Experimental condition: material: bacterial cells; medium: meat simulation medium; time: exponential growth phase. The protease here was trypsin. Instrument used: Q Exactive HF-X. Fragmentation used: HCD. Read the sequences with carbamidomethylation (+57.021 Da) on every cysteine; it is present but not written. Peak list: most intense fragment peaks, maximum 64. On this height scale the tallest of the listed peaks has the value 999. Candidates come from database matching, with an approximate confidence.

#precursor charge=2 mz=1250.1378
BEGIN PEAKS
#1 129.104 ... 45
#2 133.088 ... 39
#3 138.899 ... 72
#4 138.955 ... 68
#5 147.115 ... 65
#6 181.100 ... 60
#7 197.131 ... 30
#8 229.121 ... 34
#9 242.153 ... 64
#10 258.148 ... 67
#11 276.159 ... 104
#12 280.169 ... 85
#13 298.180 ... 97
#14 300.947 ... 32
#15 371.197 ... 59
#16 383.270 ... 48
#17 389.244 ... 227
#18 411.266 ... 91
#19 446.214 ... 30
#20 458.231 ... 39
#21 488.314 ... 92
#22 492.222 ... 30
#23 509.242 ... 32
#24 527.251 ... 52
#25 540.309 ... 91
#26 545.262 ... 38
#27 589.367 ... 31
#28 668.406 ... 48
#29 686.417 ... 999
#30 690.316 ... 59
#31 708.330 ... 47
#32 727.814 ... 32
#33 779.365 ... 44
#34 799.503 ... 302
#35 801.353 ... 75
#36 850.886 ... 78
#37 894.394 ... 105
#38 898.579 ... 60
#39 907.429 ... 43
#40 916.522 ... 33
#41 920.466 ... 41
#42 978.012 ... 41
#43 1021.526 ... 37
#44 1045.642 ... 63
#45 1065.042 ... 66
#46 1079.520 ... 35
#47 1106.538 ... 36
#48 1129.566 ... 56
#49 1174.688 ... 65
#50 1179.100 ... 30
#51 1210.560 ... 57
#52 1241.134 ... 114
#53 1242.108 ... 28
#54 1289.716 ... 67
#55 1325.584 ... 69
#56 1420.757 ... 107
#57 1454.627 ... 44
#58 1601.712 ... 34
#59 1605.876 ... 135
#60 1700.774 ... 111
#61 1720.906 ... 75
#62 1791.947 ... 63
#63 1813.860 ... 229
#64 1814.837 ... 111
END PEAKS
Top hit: AAVESSYADGKMDEFVLPTVIEK
Probability correct: 0.99
Lower-ranked matches: none close
Precursor error: +14.4 ppm
Intensity explained: 87%
Backbone bonds with an ion: 20 of 22
From protein: 2,3-bisphosphoglycerate-independent phosphoglycerate mutase (gpmI, A0AAW9K1F3)
Residues: 218-240
Taxon: Carnobacterium maltaromaticum
Neutral mass: 2498.261 Da
Stretches of unproven order: G10-K11
Peak annotations:
BEGIN PEAKS
#1 129.104 ... 45 y1-H2O+
#2 133.088 ... 39 ?
#3 138.899 ... 72 ?
#4 138.955 ... 68 ?
#5 147.115 ... 65 y1+
#6 181.100 ... 60 ?
#7 197.131 ... 30 ?
#8 229.121 ... 34 internal VE
#9 242.153 ... 64 b3+
#10 258.148 ... 67 y2-H2O+
#11 276.159 ... 104 y2+
#12 280.169 ... 85 internal PTV-H2O
#13 298.180 ... 97 internal PTV
#14 300.947 ... 32 ?
#15 371.197 ... 59 b4+
#16 383.270 ... 48 ?
#17 389.244 ... 227 y3+
#18 411.266 ... 91 internal VLPT
#19 446.214 ... 30 ?
#20 458.231 ... 39 b5+
#21 488.314 ... 92 y4+
#22 492.222 ... 30 ?
#23 509.242 ... 32 ?
#24 527.251 ... 52 b6-H2O+
#25 540.309 ... 91 internal PTVIE
#26 545.262 ... 38 b6+
#27 589.367 ... 31 y5+
#28 668.406 ... 48 y6-H2O+
#29 686.417 ... 999 y6+
#30 690.316 ... 59 b7-H2O+
#31 708.330 ... 47 b7+
#32 727.814 ... 32 b14++
#33 779.365 ... 44 b8+
#34 799.503 ... 302 y7+
#35 801.353 ... 75 b15++
#36 850.886 ... 78 b16++
#37 894.394 ... 105 b9+
#38 898.579 ... 60 y8+
#39 907.429 ... 43 b17++
#40 916.522 ... 33 ?
#41 920.466 ... 41 ?
#42 978.012 ... 41 y17++
#43 1021.526 ... 37 y18++
#44 1045.642 ... 63 y9+
#45 1065.042 ... 66 y19++
#46 1079.520 ... 35 b11+
#47 1106.538 ... 36 ?
#48 1129.566 ... 56 y20++
#49 1174.688 ... 65 y10+
#50 1179.100 ... 30 y21++
#51 1210.560 ... 57 b12+
#52 1241.134 ... 114 prec-H2O++
#53 1242.108 ... 28 ?
#54 1289.716 ... 67 y11+
#55 1325.584 ... 69 b13+
#56 1420.757 ... 107 y12+
#57 1454.627 ... 44 b14+
#58 1601.712 ... 34 b15+
#59 1605.876 ... 135 y14+
#60 1700.774 ... 111 b16+
#61 1720.906 ... 75 y15+
#62 1791.947 ... 63 y16+
#63 1813.860 ... 229 b17+
#64 1814.837 ... 111 ?
END PEAKS